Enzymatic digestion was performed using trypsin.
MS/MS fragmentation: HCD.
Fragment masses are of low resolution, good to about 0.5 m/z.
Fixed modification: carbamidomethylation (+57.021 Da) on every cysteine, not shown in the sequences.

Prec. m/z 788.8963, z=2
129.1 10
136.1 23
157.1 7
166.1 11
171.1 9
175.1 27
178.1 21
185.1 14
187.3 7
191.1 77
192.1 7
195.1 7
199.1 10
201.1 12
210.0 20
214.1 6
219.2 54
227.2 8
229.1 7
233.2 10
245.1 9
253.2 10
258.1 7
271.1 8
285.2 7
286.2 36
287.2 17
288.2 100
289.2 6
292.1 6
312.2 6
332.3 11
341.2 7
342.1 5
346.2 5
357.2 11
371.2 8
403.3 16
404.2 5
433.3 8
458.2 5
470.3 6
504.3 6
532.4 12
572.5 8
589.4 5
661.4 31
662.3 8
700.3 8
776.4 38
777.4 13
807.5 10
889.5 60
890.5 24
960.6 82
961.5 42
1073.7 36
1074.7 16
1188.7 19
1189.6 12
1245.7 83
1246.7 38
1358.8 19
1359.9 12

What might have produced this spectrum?
1. AFLGDIALDEEDLR: 0.99

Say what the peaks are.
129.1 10 ?
136.1 23 ?
157.1 7 y1-H2O
166.1 11 ?
171.1 9 ?
175.1 27 y1
178.1 21 ?
185.1 14 ?
187.3 7 ?
191.1 77 a2
192.1 7 ?
195.1 7 ?
199.1 10 ?
201.1 12 b2-H2O
210.0 20 ?
214.1 6 ?
219.2 54 b2
227.2 8 ?
229.1 7 ?
233.2 10 ?
245.1 9 ?
253.2 10 ?
258.1 7 ?
271.1 8 y2-NH3
285.2 7 ?
286.2 36 ?
287.2 17 ?
288.2 100 y2
289.2 6 ?
292.1 6 ?
312.2 6 ?
332.3 11 b3
341.2 7 ?
342.1 5 ?
346.2 5 ?
357.2 11 ?
371.2 8 b4-H2O
403.3 16 y3
404.2 5 y3 isotope
433.3 8 ?
458.2 5 ?
470.3 6 ?
504.3 6 b5
532.4 12 y4
572.5 8 ?
589.4 5 a6
661.4 31 y5
662.3 8 y5 isotope
700.3 8 ?
776.4 38 y6
777.4 13 y6 isotope
807.5 10 ?
889.5 60 y7
890.5 24 y7 isotope
960.6 82 y8
961.5 42 y8 isotope
1073.7 36 y9
1074.7 16 y9 isotope
1188.7 19 y10
1189.6 12 y10 isotope
1245.7 83 y11
1246.7 38 y11 isotope
1358.8 19 y12
1359.9 12 y12 isotope

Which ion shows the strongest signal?
Peak m/z 288.2 -> y2: the last 2 residues (LR), charge 1+.

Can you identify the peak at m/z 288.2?
The m/z 288.2 peak is y2, meaning the last 2 residues (LR), charge 1+.

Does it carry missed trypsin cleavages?
No.

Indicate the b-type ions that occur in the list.
b2, b3 and b5.